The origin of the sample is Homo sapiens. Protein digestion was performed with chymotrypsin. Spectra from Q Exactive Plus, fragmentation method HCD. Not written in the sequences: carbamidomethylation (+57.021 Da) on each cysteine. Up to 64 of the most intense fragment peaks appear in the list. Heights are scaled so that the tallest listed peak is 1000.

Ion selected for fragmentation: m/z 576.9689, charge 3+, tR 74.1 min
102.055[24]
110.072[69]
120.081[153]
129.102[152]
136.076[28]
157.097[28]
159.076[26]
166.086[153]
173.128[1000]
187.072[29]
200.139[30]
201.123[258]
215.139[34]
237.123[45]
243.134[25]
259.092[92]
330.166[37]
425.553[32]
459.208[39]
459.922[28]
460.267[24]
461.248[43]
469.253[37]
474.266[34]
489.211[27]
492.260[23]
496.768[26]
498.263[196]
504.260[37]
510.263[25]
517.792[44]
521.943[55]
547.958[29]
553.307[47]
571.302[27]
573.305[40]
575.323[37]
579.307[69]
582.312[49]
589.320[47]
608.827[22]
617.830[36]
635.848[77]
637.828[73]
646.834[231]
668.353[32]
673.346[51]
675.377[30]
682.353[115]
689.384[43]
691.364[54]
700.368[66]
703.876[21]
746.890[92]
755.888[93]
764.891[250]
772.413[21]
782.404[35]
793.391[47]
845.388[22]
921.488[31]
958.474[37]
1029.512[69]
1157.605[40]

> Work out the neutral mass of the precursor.
A neutral mass of 1727.885 Da follows from (m/z − 1.00728) × 3.

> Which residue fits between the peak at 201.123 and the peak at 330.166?
Subtraction gives 129.043, which matches the residue mass of glutamate (E) (129.043).

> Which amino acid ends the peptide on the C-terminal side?
Phenylalanine [F].

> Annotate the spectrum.
ion	m/z
y1	166.09
y2	237.12
y4	489.21
y7	845.39
y8	958.47
y9	1029.51
y10	1157.61
y10²⁺	579.31
y11²⁺	635.85
y12²⁺	700.37
y13²⁺	764.89
y13³⁺	510.26
y14³⁺	547.96
b2	201.12
b3	330.17
b4	459.21
b12²⁺	689.38
b13²⁺	746.89
b14²⁺	782.40
y12-H2O²⁺	691.36
y13-H2O²⁺	755.89
a2	173.13
int DA-CO	159.08
int DA	187.07
int KA	200.14
int LE-CO	215.14
int LE	243.13
int EE	259.09
imm(E)	102.06
imm(H)	110.07
imm(F)	120.08

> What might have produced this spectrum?
SLEEIKALREAHDAF, probability 99%